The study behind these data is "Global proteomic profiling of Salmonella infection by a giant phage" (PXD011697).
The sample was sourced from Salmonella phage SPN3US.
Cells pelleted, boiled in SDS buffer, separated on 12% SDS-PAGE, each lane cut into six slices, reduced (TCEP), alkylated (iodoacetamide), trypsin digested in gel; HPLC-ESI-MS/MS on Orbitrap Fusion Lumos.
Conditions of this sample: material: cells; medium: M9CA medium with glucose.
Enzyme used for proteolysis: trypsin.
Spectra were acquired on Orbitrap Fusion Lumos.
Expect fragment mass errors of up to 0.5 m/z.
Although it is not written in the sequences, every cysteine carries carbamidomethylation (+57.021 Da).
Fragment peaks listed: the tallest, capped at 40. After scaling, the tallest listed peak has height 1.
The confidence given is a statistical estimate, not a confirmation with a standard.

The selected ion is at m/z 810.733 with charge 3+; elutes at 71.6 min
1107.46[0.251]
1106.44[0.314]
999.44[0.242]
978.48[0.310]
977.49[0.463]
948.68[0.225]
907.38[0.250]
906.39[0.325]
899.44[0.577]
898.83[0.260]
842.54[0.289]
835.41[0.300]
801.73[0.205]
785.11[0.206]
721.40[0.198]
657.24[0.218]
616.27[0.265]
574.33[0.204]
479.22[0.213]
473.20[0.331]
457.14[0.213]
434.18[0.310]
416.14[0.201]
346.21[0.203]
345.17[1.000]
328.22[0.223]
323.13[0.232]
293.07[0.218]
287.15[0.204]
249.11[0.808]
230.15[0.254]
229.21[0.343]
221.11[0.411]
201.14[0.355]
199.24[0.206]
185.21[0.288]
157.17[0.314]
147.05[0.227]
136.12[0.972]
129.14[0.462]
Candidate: M[Oxidation]TGQTVLDIDAYEAANFTKPTK (prob. 0.99)
Modifications: oxidation on M1 | Monoisotopic mass: 2429.1784 Da | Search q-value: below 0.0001 | Protein: Uncharacterized protein (SPN3US_0065, G5DEF8) | Protein positions: 9-30 | Observed mass: 2429.177 Da
Interpreted peaks:
129.14  y1-H2O
136.12  imm. Y
147.05  y1
221.11  a2
249.11  b2
328.22  y3-NH3
345.17  y3
416.14  b4-H2O
434.18  b4
473.20  y4
574.33  y5
616.27  b6-H2O
721.40  y6
785.11  y14^2
835.41  y7
842.54  y15^2
899.44  y16^2
906.39  y8
948.68  y17^2
977.49  y9
978.48  y9 13C
999.44  y18^2
1106.44  y10
1107.46  y10 13C